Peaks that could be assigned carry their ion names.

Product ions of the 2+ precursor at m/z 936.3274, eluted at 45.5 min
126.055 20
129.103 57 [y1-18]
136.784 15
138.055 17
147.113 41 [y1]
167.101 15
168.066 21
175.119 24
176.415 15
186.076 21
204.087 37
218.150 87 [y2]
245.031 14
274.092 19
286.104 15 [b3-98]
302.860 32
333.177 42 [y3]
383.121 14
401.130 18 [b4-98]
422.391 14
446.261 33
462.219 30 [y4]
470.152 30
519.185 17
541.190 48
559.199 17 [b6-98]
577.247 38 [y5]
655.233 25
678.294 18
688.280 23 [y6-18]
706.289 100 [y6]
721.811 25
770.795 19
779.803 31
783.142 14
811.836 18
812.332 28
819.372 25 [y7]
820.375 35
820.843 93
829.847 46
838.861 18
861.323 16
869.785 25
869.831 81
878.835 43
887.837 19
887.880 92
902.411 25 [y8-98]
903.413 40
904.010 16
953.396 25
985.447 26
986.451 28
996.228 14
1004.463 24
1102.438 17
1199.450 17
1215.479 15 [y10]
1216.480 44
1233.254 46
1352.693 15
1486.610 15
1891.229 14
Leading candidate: ESS[Phospho]DSANTT[Phospho]IEDEDAK, probability 0.25; ESSDS[Phospho]ANTT[Phospho]IEDEDAK, probability 0.25; ES[Phospho]SDSANTT[Phospho]IEDEDAK, probability 0.25; ESS[Phospho]DSANT[Phospho]TIEDEDAK, probability 0.05
The doubt is over which residue is modified.
Protein's organism: Homo sapiens

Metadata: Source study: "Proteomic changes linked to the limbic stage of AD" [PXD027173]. The sample is from Homo sapiens. Sample conditions: material: brain tissue, entorhinal cortex; clinical group: Alzheimer's disease (Braak stage III-IV); extract: Fe(III)-IMAC phosphopeptide enrichment. Proteins were cut into peptides with trypsin. Recorded with HCD fragmentation (instrument: Q Exactive HF).